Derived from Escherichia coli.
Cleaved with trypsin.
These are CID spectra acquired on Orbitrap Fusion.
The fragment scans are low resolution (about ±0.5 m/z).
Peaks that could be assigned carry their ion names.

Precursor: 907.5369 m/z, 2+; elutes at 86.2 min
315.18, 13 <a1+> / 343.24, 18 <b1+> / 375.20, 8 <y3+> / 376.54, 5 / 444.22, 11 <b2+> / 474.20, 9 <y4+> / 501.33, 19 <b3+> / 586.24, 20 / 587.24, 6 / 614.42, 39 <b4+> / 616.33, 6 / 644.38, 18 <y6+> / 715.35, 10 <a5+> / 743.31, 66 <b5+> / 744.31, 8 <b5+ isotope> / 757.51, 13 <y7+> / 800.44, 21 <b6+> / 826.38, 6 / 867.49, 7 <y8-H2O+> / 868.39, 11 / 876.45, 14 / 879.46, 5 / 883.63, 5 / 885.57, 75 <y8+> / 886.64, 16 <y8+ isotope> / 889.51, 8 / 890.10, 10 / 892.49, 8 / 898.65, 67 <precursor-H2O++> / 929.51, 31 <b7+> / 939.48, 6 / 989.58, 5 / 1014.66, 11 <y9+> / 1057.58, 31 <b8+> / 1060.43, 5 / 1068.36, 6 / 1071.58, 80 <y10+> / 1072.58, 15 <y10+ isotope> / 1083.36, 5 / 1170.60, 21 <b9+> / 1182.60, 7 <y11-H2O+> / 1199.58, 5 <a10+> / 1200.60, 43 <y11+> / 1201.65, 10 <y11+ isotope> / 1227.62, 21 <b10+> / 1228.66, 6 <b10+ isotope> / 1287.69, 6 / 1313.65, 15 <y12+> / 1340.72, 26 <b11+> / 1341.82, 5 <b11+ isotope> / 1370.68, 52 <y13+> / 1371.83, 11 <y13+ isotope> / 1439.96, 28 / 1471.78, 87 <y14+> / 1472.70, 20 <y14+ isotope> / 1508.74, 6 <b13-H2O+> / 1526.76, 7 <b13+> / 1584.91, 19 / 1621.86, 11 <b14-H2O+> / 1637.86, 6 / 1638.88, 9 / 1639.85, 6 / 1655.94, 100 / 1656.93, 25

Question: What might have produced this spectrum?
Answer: [TMT6plex]-LTGLEGEQLGIVSLR [secure]

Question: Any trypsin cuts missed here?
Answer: None present.

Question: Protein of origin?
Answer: Translation initiation factor IF-3 (infC, P0A709), residues 26 to 40.

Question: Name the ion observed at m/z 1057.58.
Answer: m/z 1057.58 is due to b8+, that is, the first 8 residues (LTGLEGEQ), charge 1+.

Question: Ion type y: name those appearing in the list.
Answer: y3, y4, y6, y7, y8, y9, y10, y11, y12, y13 and y14.